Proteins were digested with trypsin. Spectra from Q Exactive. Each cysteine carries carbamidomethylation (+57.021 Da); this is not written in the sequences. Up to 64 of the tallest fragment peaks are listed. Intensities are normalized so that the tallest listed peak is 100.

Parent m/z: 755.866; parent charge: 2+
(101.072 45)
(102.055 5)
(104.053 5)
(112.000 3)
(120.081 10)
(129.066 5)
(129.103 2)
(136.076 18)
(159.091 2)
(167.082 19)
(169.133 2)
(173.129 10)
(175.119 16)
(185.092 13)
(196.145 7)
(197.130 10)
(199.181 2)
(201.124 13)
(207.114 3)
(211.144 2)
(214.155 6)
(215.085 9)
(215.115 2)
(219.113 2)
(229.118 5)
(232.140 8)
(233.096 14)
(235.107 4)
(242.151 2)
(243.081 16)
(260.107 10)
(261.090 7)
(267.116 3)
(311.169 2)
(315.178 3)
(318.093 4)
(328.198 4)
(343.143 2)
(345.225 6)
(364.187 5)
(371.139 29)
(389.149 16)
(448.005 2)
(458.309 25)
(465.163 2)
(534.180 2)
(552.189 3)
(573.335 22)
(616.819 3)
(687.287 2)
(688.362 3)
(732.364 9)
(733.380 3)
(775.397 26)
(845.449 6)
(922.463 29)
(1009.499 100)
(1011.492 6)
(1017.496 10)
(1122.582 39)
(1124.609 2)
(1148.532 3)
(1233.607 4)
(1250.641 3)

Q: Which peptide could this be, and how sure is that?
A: EMQISFSDDILGR [99%]

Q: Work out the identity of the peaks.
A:
101.072 → imm. Q
102.055 → a(1)
104.053 → imm. M
120.081 → imm. F
173.129 → internal-IS-CO
175.119 → y(1)
201.124 → internal-IS
207.114 → internal-SF-CO
214.155 → internal-QI-CO
215.115 → y(2)-NH3
229.118 → internal-DI
232.140 → y(2)
233.096 → a(2)
235.107 → internal-SF
242.151 → internal-QI
243.081 → b(2)-H2O
260.107 → internal-MQ
261.090 → b(2)
318.093 → internal-SDD
328.198 → y(3)-NH3
345.225 → y(3)
371.139 → b(3)-H2O
389.149 → b(3)
458.309 → y(4)
465.163 → internal-FSDD
573.335 → y(5)
616.819 → y(11)-H2O++
688.362 → y(6)
775.397 → y(7)
922.463 → y(8)
1009.499 → y(9)
1122.582 → y(10)
1233.607 → y(11)-NH3
1250.641 → y(11)

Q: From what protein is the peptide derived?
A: V-type ATP synthase beta chain (atpB, S5ZNT7, Treponema pedis), residues 73 to 85.

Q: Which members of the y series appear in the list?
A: y1, y2, y3, y4, y5, y6, y7, y8, y9, y10 and y11.